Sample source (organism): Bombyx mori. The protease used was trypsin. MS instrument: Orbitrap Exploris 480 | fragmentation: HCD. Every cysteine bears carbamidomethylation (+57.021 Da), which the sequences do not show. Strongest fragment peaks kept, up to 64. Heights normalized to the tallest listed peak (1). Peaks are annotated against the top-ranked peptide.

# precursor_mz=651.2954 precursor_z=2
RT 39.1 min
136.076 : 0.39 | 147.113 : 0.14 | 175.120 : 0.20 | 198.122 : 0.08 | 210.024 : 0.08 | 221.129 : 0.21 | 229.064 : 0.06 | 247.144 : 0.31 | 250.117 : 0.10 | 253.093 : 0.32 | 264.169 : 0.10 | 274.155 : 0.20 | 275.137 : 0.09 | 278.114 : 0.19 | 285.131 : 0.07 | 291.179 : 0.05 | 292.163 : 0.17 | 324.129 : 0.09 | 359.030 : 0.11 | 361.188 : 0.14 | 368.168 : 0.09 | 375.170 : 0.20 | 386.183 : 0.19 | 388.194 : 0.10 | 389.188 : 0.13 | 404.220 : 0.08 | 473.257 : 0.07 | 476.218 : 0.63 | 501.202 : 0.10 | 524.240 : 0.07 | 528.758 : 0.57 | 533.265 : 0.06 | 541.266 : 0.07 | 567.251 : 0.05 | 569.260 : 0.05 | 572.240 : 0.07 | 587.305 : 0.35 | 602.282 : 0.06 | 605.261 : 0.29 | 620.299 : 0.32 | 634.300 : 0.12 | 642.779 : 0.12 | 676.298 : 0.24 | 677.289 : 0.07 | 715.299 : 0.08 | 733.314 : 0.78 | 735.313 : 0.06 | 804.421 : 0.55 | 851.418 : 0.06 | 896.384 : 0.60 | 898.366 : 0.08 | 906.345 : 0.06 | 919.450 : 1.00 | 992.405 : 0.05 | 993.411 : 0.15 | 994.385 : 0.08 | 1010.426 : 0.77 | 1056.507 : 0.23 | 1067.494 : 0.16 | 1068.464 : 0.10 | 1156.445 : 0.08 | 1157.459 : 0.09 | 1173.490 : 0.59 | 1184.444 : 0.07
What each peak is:
* 136.08 = imm(Y)
* 147.11 = y1
* 229.06 = internal N[Ammonia-loss]M
* 250.12 = internal YN-CO
* 264.17 = a2
* 274.16 = b2-H2O
* 275.14 = b2-NH3
* 278.11 = internal YN
* 292.16 = b2
* 375.17 = y3
* 476.22 = y4
* 605.26 = y5
* 642.78 = prec-NH3++
* 676.30 = y6
* 733.31 = y7
* 896.38 = y8
* 1010.43 = y9
* 1173.49 = y10
Sequence: KYNYGAETN[Ammonia-loss]MK
Conf.: 0.70
Lower-ranked matches: something else (prob. 0.30)
Observed mass: 1300.576 Da